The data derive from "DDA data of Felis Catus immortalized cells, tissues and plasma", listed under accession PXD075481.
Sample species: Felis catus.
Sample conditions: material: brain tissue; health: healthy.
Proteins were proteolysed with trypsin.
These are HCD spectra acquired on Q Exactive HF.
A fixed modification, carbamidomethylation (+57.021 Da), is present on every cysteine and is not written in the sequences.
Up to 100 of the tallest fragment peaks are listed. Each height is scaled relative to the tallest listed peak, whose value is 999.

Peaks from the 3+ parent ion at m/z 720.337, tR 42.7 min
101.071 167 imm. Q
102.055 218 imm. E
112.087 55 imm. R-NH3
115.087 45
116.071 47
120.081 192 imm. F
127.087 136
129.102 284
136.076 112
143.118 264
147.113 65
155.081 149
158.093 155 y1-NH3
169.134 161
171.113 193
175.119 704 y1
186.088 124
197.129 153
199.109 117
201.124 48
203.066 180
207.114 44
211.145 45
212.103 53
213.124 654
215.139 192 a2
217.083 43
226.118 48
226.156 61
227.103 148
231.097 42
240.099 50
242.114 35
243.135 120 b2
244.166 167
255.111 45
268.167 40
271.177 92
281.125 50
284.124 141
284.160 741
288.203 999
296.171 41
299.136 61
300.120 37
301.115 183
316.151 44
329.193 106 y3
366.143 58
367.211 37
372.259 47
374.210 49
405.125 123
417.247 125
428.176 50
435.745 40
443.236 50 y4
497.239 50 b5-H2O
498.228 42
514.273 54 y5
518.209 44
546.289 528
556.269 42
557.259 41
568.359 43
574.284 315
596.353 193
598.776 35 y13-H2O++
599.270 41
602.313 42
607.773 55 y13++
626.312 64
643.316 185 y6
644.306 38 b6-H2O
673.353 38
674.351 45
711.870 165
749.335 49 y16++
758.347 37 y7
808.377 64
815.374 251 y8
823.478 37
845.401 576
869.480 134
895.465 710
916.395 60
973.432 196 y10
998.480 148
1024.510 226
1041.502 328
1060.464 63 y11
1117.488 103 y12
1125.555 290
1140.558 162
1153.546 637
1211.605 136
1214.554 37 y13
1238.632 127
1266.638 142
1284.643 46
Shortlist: {"LEQGSFPEGPGSGTGDEANGPR": 0.99}
Formula: C89H135N27O36
Calculated mass: 2157.9563 Da
Bonds covered: 13 of 21
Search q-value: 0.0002
Protein: Spectrin beta chain (SPTBN2, A0ABI8ASC8)
Residues: 2182-2203
Species: Felis catus
Observed mass: 2157.989 Da